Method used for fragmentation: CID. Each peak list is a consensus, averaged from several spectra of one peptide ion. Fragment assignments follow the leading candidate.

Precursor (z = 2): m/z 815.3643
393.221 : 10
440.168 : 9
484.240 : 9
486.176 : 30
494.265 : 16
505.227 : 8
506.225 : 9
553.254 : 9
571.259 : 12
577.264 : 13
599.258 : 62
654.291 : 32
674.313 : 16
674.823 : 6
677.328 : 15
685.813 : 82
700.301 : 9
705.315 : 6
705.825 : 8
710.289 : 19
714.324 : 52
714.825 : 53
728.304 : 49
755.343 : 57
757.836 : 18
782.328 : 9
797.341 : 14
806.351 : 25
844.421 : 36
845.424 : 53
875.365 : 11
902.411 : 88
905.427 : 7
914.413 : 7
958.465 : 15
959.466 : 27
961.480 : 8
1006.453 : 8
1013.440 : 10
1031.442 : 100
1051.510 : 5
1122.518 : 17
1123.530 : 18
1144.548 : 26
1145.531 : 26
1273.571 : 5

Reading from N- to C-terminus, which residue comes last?
The residue is arginine (R).

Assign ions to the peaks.
393.221 y3, 494.265 y4, 654.291 y5, 755.343 y6, 902.411 y7, 1031.442 y8, 1144.548 y9, 1273.571 y10, 685.813 y11^2+, 714.324 y12^2+, 757.836 y13^2+, 486.176 b5, 599.258 b6, 728.304 b7, 875.365 b8, 1013.440 y8-H2O, 705.315 y12-H2O^2+, 705.825 y12-NH3^2+, 710.289 b7-H2O, 571.259 a6, 700.301 a7, 806.351 precursor-H2O^2+, 714.825 y12^2+ isotope

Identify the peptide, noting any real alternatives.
{"DSGPELEFTC[+57.0215]TAFR": 0.99}

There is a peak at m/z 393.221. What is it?
Ion: y3. m/z: 393.221. Corresponds to the last 3 residues (AFR), charge 1+.